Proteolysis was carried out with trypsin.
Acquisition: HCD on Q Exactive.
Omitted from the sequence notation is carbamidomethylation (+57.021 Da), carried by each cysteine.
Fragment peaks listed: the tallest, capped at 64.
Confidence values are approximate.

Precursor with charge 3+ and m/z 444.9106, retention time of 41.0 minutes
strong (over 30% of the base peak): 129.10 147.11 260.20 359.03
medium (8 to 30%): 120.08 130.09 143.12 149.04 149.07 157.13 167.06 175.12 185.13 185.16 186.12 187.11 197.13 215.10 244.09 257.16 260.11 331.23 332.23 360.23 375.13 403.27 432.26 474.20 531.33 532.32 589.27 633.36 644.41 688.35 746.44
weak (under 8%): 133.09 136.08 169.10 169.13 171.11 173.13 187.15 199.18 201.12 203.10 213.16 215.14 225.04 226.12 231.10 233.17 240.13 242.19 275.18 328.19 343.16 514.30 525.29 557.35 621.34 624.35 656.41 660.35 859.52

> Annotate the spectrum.
147.11 [y1]; 332.23 [y3]; 403.27 [y4]; 633.36 [y6]; 746.44 [y7]; 859.52 [y8]; 260.11 [b2]; 375.13 [b3]; 474.20 [b4]; 129.10 [y1-H2O]; 130.09 [y1-NH3]; 514.30 [y5-H2O]; 257.16 [internal AGK]; 328.19 [internal DVI]; 343.16 [internal QDV]

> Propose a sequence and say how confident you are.
MQDVILTEAGKK (near certain)

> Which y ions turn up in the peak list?
y1, y3, y4, y6, y7 and y8.

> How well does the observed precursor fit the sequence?
The error is -1.4 ppm relative to the theoretical m/z of 444.9112.

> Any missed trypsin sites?
1 missed, following K11.

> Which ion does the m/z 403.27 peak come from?
The peak at m/z 403.27 is the ion y4, which here means the last 4 residues (AGKK), charge 1+.